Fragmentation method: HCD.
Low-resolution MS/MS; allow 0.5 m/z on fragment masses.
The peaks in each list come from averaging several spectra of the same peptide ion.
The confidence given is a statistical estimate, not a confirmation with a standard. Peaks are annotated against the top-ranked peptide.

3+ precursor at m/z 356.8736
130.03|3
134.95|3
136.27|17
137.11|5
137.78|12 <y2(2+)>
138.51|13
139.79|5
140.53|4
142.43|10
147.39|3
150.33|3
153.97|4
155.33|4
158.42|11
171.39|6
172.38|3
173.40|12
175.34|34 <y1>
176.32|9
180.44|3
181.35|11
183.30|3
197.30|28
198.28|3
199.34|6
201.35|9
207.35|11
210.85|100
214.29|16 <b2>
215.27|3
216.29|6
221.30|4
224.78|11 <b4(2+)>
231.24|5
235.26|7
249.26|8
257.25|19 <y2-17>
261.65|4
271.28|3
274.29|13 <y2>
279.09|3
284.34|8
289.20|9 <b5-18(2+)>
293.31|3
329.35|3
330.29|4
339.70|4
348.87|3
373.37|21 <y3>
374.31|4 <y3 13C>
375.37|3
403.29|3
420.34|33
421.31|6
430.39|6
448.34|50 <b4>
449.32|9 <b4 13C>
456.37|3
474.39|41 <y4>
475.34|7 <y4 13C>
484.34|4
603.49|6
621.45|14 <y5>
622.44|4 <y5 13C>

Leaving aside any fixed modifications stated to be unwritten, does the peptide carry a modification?
Modifications to report: none.

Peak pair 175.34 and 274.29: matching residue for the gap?
Spacing 98.95 -> valine (V), residue mass 99.07.

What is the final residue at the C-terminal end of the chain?
R (arginine).

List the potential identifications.
GRPHFTVVR
Reliability: 99%

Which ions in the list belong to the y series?
y1, y2, y3, y4 and y5.